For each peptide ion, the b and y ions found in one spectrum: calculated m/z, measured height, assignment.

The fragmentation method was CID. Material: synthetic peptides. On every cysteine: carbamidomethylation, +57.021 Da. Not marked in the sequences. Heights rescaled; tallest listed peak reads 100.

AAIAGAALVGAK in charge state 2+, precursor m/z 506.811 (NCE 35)
```
218.1499, 3 y2
256.1656, 28 b3
275.1714, 15 y3
327.2027, 29 b4
374.2398, 15 y4
379.2320, 1 y9^2+
384.2242, 8 b5
435.7740, 80 y10^2+
455.2613, 13 b6
471.2926, 4 y11^2+
487.3239, 14 y5
526.2984, 8 b7
558.3610, 23 y6
629.3981, 17 y7
639.3824, 13 b8
686.4196, 100 y8
738.4509, 20 b9
757.4567, 66 y9
795.4723, 6 b10
866.5094, 7 b11
870.5407, 10 y10
```

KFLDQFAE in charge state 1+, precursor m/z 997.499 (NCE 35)
```
389.2547, 6 b3
494.2245, 4 y4
504.2816, 49 b4
609.2515, 4 y5
632.3402, 11 b5
722.3356, 12 y6
779.4086, 62 b6
850.4457, 100 b7
869.4039, 13 y7
```

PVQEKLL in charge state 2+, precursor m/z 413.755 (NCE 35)
```
132.1019, 7 y1
197.1284, 45 b2
245.1860, 15 y2
291.6659, 2 b5^2+
315.6947, 2 y5^2+
325.1870, 20 b3
348.2080, 45 b6^2+
365.2289, 3 y6^2+
373.2809, 7 y3
454.2296, 10 b4
502.3235, 20 y4
582.3246, 24 b5
630.3821, 100 y5
695.4086, 24 b6
729.4505, 16 y6
```

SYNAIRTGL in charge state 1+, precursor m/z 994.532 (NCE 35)
```
365.1456, 21 b3
436.1827, 60 b4
446.2722, 14 y4
549.2667, 16 b5
559.3562, 13 y5
630.3933, 21 y6
705.3679, 100 b6
744.4363, 21 y7
806.4155, 22 b7
863.4370, 22 b8
907.4996, 8 y8
```

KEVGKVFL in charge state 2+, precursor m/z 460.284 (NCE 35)
```
132.1019, 3 y1
258.1448, 8 b2
279.1703, 42 y2
321.2027, 1 b6^2+
331.7154, 2 y6^2+
357.2133, 23 b3
378.2387, 8 y3
394.7369, 81 b7^2+
396.2367, 10 y7^2+
414.2347, 10 b4
506.3337, 6 y4
542.3297, 24 b5
563.3552, 28 y5
641.3981, 31 b6
662.4236, 80 y6
788.4665, 12 b7
791.4662, 100 y7
```

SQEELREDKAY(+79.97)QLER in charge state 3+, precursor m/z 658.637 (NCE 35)
```
216.0979, 9 b2
304.1616, 3 y2
345.1405, 5 b3
372.1878, 2 b6^2+
417.2456, 5 y3
430.1891, 5 y6^2+
474.1831, 3 b4
494.2225, 35 b8^2+
545.3042, 11 y4
551.7501, 29 y8^2+
558.2700, 8 b9^2+
587.2672, 7 b5
593.7886, 17 b10^2+
616.2714, 7 y9^2+
694.3219, 15 y10^2+
715.3034, 6 b11^2+
743.3682, 6 b6
750.8640, 22 y11^2+
779.3327, 7 b12^2+
788.3339, 20 y5
815.3853, 27 y12^2+
835.8747, 4 b13^2+
859.3710, 31 y6
872.4108, 20 b7
879.9066, 100 y13^2+
900.3960, 18 b14^2+
943.9359, 1 y14^2+
987.4659, 26 y7
1102.4929, 2 y8
1115.5327, 3 b9
1231.5354, 1 y9
```

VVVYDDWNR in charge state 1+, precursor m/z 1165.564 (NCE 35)
```
475.2412, 100 y3
576.3028, 1 b5
590.2681, 100 y4
691.3297, 3 b6
705.2951, 7 y5
868.3584, 8 y6
877.4091, 5 b7
967.4268, 5 y7
991.4520, 4 b8
1066.4952, 2 y8
```

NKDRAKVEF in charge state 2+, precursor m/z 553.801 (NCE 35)
```
166.0863, 2 y1
243.1452, 3 b2
295.1288, 5 y2
357.2063, 11 b6^2+
358.1721, 13 b3
375.2189, 1 y6^2+
394.1973, 3 y3
406.7405, 20 b7^2+
471.2618, 100 b8^2+
496.7798, 14 y8^2+
514.2732, 9 b4
522.2922, 14 y4
585.3104, 5 b5
593.3293, 4 y5
713.4053, 32 b6
749.4304, 20 y6
812.4737, 29 b7
864.4574, 28 y7
```